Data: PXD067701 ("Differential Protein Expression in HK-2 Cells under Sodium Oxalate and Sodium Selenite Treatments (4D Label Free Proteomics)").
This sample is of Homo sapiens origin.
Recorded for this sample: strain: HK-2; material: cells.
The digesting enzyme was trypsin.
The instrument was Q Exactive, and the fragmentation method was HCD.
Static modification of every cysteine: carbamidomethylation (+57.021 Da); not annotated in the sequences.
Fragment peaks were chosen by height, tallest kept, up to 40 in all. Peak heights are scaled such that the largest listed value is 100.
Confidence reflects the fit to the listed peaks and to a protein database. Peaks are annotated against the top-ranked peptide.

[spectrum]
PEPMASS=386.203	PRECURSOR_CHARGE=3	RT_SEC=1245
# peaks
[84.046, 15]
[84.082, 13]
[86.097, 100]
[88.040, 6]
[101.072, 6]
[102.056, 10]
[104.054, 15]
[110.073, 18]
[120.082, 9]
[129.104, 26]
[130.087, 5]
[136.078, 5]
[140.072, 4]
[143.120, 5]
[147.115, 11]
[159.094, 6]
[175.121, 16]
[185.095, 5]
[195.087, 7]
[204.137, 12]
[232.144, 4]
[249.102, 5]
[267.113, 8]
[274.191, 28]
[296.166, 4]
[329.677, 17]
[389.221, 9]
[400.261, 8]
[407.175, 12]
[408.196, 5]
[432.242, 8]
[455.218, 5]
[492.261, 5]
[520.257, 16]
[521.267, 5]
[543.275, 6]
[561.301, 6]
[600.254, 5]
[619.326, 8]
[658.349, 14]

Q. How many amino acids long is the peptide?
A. Peptide length = 10 residues.

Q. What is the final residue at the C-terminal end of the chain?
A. Arginine, i.e. R.

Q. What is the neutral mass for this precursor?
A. Mass (neutral) 1155.587 Da, computed as (m/z − 1.00728) × 3.

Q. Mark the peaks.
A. 175.121 (y1); 274.191 (y2); 389.221 (y3); 520.257 (y4); 619.326 (y5); 407.175 (b4-H2O); 102.056 (a1); 84.046 (imm E-H2O); 86.097 (imm L/I); 88.040 (imm D); 104.054 (imm M); 110.073 (imm H)

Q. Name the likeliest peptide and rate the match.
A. ETGHLVMDVR [firm, 99%]

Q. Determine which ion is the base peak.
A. The peak at m/z 86.097 is imm L/I: the immonium ion of leucine or isoleucine.